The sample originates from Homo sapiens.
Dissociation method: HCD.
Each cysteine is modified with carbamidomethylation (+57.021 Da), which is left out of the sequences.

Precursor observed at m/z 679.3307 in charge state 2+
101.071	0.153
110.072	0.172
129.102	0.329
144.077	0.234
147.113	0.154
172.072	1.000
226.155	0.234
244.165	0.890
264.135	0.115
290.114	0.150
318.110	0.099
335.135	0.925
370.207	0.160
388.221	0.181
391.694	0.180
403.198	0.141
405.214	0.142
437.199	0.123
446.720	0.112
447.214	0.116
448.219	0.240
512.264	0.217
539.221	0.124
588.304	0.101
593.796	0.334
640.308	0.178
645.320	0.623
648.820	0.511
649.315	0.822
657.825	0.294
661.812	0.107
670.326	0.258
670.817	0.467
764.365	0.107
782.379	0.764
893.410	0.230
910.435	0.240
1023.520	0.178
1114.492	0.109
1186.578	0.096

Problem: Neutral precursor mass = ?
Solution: 1356.647 Da, calculated as (m/z − 1.00728) × 2.

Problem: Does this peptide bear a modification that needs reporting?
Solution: Yes, report carbamylation on the N-terminus.

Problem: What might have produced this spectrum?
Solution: (+43.01)-QYLQHGAEGSPK (confidence 0.99)

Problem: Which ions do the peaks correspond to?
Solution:
| m/z | ion |
|---|---|
| 172.07 | b_1 |
| 335.14 | b_2 |
| 244.17 | y_2 |
| 782.38 | y_8 |
| 645.32 | y_7 |
| 670.82 | parent-NH3(2+) |
| 593.80 | y_11(2+) |
| 129.10 | y_1-H2O |
| 670.33 | parent-H2O(2+) |
| 448.22 | b_3 |
| 910.44 | y_9 |
| 144.08 | a_1 |
| 226.16 | y_2-H2O |
| 893.41 | y_9-NH3 |
| 512.26 | y_10(2+) |
| 388.22 | y_4 |
| 391.69 | y_8(2+) |
| 1023.52 | y_10 |
| 110.07 | immonium H |
| 370.21 | y_4-H2O |
| 147.11 | y_1 |
| 101.07 | immonium Q |
| 405.21 | internal YLQ |
| 446.72 | y_9-H2O(2+) |
| 1114.49 | b_10 |
| 764.37 | y_8-H2O |
| 588.30 | y_6 |
| 318.11 | b_2-NH3 |
| 1186.58 | y_11 |

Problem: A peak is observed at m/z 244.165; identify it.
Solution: The peak at m/z 244.165 is assigned to y_2, which represents the last 2 residues (PK), charge 1+.

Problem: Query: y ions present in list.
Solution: y1, y2, y4, y6, y7, y8, y9, y10 and y11.

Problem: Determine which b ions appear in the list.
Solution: b1, b2, b3 and b10.